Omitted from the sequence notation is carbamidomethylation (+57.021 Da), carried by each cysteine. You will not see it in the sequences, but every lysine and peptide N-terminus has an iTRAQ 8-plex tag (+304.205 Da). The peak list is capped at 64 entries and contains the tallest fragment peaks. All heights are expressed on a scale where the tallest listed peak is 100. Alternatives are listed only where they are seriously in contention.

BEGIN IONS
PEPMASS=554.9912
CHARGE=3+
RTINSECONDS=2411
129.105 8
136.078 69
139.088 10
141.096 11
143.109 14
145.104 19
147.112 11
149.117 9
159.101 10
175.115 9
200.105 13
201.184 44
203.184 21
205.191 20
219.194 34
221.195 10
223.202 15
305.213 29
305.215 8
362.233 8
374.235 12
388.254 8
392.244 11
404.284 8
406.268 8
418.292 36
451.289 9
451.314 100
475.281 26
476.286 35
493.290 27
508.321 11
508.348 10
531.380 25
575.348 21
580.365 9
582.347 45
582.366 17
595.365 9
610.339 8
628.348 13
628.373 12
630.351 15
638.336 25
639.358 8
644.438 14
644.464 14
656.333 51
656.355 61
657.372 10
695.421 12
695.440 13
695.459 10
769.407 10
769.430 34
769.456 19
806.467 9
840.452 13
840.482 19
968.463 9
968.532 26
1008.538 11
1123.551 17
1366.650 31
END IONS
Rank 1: TSYIAQLMK (confidence 0.99)
Mods: only the fixed ones
Theoretical neutral mass: 1661.9636 Da
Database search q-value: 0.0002
Matched peaks:
* 451.31 = y1
* 136.08 = imm. Y
* 656.36 = b3
* 769.43 = b4
* 305.21 = tag ion
* 493.29 = b2
* 475.28 = b2-H2O
* 968.53 = b6
* 638.34 = b3-H2O
* 840.48 = b5
* 582.37 = y2
* 695.44 = y3
* 628.37 = a3
* 806.47 = y4-NH3
* 406.27 = b1

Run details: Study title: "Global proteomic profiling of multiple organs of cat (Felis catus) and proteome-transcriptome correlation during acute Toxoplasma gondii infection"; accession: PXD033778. Source species: Felis catus. Sample details: time: 7 days post-infection. enzyme=trypsin. The mass spectrometer used for acquisition was TripleTOF 5600.